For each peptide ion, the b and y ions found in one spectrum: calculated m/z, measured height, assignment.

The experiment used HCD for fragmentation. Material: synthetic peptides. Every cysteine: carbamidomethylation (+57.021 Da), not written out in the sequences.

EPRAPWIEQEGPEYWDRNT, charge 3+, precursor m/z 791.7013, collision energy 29
227.10	290 b2
234.11	20 y2
369.19	30 b6(2+)
383.20	80 b3
390.21	360 y3
425.73	130 b7(2+)
427.69	30 y6(2+)
454.24	120 b4
490.25	120 b8(2+)
505.24	420 y4
540.74	500 y8(2+)
551.29	40 b5
554.28	110 b9(2+)
569.25	160 y9(2+)
618.80	70 b10(2+)
647.31	50 b11(2+)
691.32	759 y5
737.37	569 b6
760.36	40 b13(2+)
850.46	709 b7
854.38	689 y6
979.50	559 b8
983.42	210 y7
1070.50	30 b17(2+)
1080.47	739 y8
1107.56	240 b9
1137.50	999 y9
1236.60	270 b10
1266.54	380 y10
1293.62	210 b11
1394.60	140 y11
1523.64	90 y12

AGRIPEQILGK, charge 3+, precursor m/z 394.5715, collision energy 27
129.07	20 b2
147.11	360 y1
199.63	30 b4(2+)
204.13	959 y2
248.16	480 b5(2+)
285.17	400 b3
312.68	360 b6(2+)
317.22	999 y3
376.71	270 b7(2+)
392.73	130 y7(2+)
398.25	749 b4
430.30	619 y4
433.25	80 b8(2+)
527.32	60 y9(2+)
555.84	440 y10(2+)
558.36	280 y5
624.35	599 b6
687.40	90 y6
752.40	500 b7
784.46	60 y7
865.49	80 b8

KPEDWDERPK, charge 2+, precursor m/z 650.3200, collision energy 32
226.15	210 b2
244.17	140 y2
400.27	60 y3
470.22	90 b4
528.74	100 b8(2+)
529.31	450 y4
537.75	40 y8(2+)
577.27	80 b9(2+)
586.27	999 y9(2+)
644.34	80 y5
656.30	40 b5
771.33	200 b6
830.42	240 y6
900.37	50 b7
945.44	250 y7
1056.47	90 b8
1074.49	290 y8
1171.54	609 y9